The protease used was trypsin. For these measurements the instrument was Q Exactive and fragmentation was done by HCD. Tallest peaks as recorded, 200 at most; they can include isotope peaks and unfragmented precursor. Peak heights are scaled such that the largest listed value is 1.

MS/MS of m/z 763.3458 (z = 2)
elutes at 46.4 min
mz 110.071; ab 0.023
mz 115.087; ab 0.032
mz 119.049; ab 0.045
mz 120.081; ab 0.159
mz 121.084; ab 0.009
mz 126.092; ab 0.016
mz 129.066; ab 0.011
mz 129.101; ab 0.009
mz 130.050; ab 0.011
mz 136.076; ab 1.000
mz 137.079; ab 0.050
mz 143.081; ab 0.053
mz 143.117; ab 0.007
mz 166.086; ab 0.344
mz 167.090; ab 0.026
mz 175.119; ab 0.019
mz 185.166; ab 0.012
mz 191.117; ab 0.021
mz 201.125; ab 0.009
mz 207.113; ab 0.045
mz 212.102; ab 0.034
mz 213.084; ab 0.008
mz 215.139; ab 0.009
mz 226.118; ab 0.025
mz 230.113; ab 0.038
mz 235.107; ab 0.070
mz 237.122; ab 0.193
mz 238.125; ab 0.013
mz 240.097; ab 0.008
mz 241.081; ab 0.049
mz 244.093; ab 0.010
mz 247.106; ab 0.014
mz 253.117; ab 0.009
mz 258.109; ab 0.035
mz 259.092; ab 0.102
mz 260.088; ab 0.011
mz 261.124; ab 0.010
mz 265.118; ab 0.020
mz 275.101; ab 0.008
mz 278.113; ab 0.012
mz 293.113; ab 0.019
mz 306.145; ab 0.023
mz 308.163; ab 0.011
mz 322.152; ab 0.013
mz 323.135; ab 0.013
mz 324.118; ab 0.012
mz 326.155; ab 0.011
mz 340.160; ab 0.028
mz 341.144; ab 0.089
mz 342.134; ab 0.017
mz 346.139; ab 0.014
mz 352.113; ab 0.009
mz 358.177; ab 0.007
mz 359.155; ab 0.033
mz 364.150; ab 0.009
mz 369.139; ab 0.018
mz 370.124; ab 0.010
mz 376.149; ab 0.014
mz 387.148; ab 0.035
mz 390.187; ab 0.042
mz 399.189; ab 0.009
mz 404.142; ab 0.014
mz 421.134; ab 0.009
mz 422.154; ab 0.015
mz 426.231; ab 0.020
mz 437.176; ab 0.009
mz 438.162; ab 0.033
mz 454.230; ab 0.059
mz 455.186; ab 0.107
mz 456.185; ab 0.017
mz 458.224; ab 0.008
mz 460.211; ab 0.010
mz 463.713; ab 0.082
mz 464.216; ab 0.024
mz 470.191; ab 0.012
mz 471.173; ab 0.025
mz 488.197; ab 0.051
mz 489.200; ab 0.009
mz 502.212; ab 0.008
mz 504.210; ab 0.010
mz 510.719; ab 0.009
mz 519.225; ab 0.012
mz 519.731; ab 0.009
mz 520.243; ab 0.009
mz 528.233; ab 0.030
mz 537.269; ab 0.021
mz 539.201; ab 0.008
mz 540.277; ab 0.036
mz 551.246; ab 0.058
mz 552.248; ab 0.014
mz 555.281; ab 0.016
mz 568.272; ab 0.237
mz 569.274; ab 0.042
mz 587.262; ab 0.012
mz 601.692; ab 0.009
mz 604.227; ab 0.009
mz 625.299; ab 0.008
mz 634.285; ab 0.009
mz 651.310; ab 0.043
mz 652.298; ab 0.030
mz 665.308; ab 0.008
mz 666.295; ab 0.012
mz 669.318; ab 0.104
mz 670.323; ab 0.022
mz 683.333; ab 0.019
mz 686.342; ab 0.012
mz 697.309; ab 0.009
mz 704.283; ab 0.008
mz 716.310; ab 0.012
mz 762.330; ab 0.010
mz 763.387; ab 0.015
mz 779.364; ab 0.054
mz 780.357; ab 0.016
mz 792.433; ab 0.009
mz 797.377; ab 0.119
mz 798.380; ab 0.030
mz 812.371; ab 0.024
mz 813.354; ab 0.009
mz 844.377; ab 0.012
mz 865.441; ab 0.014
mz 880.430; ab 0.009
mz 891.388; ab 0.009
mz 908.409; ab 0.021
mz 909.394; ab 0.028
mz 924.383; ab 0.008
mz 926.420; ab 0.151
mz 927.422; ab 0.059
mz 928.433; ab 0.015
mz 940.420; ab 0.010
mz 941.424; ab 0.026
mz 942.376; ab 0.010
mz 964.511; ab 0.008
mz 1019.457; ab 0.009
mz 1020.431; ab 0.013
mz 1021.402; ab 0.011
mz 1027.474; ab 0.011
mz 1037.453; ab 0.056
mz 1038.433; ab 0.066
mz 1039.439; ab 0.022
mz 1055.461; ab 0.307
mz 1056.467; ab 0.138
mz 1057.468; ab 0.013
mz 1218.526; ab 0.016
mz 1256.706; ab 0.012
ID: NPQDITQEEYAAF
Match confidence: 99%
Modified residues: none | Precursor mass error: +2.5 ppm | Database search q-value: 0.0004 | Species: Verticillium dahliae | Measured neutral mass: 1524.677 Da | Cleavage: one end was not made by the enzyme
Peak annotations: imm(Y) (136.076), y1 (166.086), b9 (1055.461), b5 (568.272), y2 (237.122), imm(F) (120.081), b8 (926.420), b9 isotope (1056.467), b7 (797.377), b4 (455.186), b6 (669.318), internal EE (259.092), internal PQD (341.144), internal YA (235.107), b9-NH3 (1038.433), b8 isotope (927.422), internal PQDI (454.230), b5-NH3 (551.246), b9-H2O (1037.453), b7-H2O (779.364), internal AA (143.081), internal TQEE (488.197), imm(Y) isotope (137.079), internal EE-H2O (241.081), internal YA-CO (207.113), b6-H2O (651.310), b5 isotope (569.274), internal TQ (230.113), a5 (540.277), internal QEE (387.148), internal QE (258.109), b2 (212.102), internal TQE (359.155), b4-NH3 (438.162), internal AA-CO (115.087), b6-NH3 (652.298), b7 isotope (798.380), b3 (340.160), b8-NH3 (909.394), y1 isotope (167.090), internal PQ (226.118), internal YAA (306.145), b6 isotope (670.323), b9-NH3 isotope (1039.439), b8-H2O (908.409), internal EY-CO (265.118), internal EY (293.113), internal PQDITQ (683.333), internal QEE-H2O (369.139), b4 isotope (456.185), b10 (1218.526), b7-NH3 (780.357), b8 2nd isotope (928.433), internal EEY (422.154), internal EEY-H2O (404.142), b5-NH3 isotope (552.248), internal EYA-H2O (346.139), b9 2nd isotope (1057.468), b3-H2O (322.152), y2 isotope (238.125), b3-NH3 (323.135), y3 (308.163), a9 (1027.474), internal QD (244.093), imm(F) isotope (121.084), b4-H2O (437.176), internal EYA (364.150), internal IT (215.139), internal TQEE isotope (489.200), internal QDIT (458.224), internal EY-H2O (275.101), internal QE-H2O (240.097)